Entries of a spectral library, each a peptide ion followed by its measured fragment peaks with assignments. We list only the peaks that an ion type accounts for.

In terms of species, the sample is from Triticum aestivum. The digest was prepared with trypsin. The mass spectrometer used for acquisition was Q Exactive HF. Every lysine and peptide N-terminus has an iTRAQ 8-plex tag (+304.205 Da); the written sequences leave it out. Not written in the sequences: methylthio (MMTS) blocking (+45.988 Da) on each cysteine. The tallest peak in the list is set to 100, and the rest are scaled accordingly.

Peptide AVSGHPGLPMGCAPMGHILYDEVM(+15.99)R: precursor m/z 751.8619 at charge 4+
110.071 100 immonium H
127.086 4 internal PG-CO
136.075 8 immonium Y
155.081 32 internal PG
159.113 5 internal VS-CO
167.092 17 internal GH-CO
175.119 13 y1
187.107 4 internal VS
195.088 6 internal GH
201.105 12 internal PM-CO
229.100 8 internal PM
267.123 4 y4-NH3^2
268.165 7 internal PGL
286.122 13 internal PMG
305.212 7 intact tag
376.246 19 b1
378.716 15 b5^2
435.117 5 internal PMGC
455.755 25 b7^2
475.314 14 b2
486.267 18 y4-CH4SO
506.155 7 internal PMGCA
512.296 25 b8^2
544.332 7 b3-H2O
550.264 8 y4
562.345 8 b3
601.292 5 y5-CH4SO
601.357 6 b4-H2O
619.368 38 b4
654.850 7 b11^2
728.432 18 a5
729.848 5 y12-H2O^2
756.425 47 b5
764.355 14 y6-CH4SO
764.868 14 b13^2
765.365 18 y13-H2O^2
828.352 9 y6
877.440 37 y7-CH4SO
907.426 7 b16^2
941.437 18 y7
959.421 14 y17-CH4SO^2
990.520 25 y8-CH4SO
991.419 9 y17^2
1023.580 12 b8
1054.518 10 y8
1412.696 19 y12-CH4SO
1476.691 6 y12
Match probability: 0.99

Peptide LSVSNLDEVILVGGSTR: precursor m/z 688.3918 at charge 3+
102.055 11 immonium E
112.087 3 immonium R-NH3
158.092 6 y1-NH3
175.119 18 y1
184.072 2 internal SN-H2O
185.165 9 internal VI-CO
199.180 8 internal IL-CO
200.139 2 internal NL-CO
201.123 3 internal LD-CO
202.082 7 internal SN
213.160 6 internal VI
217.082 2 internal DE-CO
227.175 7 internal IL
228.134 4 internal NL
229.118 8 internal LD
245.077 21 internal DE
259.140 8 y2-NH3
276.167 4 y2
305.211 5 intact tag
315.166 2 internal SNL
326.244 2 internal VIL
343.161 3 internal NLD
344.145 4 internal DEV
346.172 3 y3-NH3
358.160 4 internal LDE
363.198 5 y3
390.299 3 a1
403.193 3 y4-NH3
418.294 41 b1
420.220 25 y4
430.193 8 internal SNLD
459.231 3 y5-H2O
460.214 9 y5-NH3
477.241 100 y5
487.315 12 b2-H2O
505.326 21 b2
558.301 2 y6-H2O
559.286 4 y6-NH3
576.309 84 y6
576.398 4 a3
586.384 13 b3-H2O
604.394 30 b3
671.384 2 y7-H2O
672.365 2 y7-NH3
673.417 8 b4-H2O
691.428 14 b4
777.476 2 a5
787.458 6 b5-H2O
802.477 56 y8
805.469 43 b5
890.559 3 a6
901.545 14 y9
918.552 22 b6
1016.555 3 b7-NH3
1030.589 7 y10
1033.579 30 b7
1134.628 4 a8
1145.611 11 y11
1162.622 62 b8
1233.695 2 a9
1244.671 2 b9-NH3
1261.691 25 b9
1374.775 3 b10
Match probability: 0.99

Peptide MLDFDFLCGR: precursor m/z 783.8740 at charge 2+
104.053 8 immonium M
112.087 7 immonium R-NH3
158.092 14 y1-NH3
175.118 30 y1
215.114 5 y2-NH3
232.140 8 y2
233.164 8 internal FL-CO
235.107 6 internal DF-CO
261.159 8 internal FL
263.102 14 internal DF
305.211 14 intact tag
364.111 10 y3-NH3
378.129 9 internal DFD
381.137 11 y3
408.256 12 a1
410.170 6 internal FDF
436.249 45 b1
477.189 5 y4-NH3
494.220 6 y4
521.339 6 a2
525.197 7 internal DFDF
549.332 10 b2
624.266 6 y5-NH3
641.288 100 y5
664.360 29 b3
756.313 12 y6
903.381 45 y7
926.452 42 b5
1018.406 22 y8
1073.528 11 b6
1131.492 39 y9
Match probability: 0.99

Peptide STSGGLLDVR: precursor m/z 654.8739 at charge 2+
112.087 3 immonium R-NH3
157.107 3 y1-H2O
158.092 5 y1-NH3
175.118 32 y1
257.159 7 y2-NH3
274.186 100 y2
305.210 7 intact tag
364.246 2 a1
392.238 7 b1
475.279 2 b2-H2O
493.288 2 b2
580.316 2 b3
645.864 4 prec-H2O^2
694.361 6 b5
729.426 3 y7
779.448 2 a6
807.446 7 b6
816.452 4 y8
892.536 2 a7
917.500 9 y9
920.524 3 b7
1017.538 2 b8-H2O
1035.554 27 b8
Match probability: 0.99

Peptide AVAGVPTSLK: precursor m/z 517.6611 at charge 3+
129.102 5 internal GV-CO
157.096 2 internal GV
171.112 20 internal VA
181.097 11 internal PT-H2O
199.107 13 internal PT
268.128 14 internal PTS-H2O
282.704 2 y2^2
286.139 5 internal PTS
305.209 18 intact tag
348.251 3 a1
376.247 48 b1
425.269 18 y5^2
447.320 7 a2
451.314 73 y1
475.314 38 b2
546.350 21 b3
564.399 14 y2
603.372 100 b4
651.430 27 y3
674.447 17 a5
702.441 41 b5
752.477 17 y4
831.517 5 y5-H2O
849.529 25 y5
Match probability: 0.99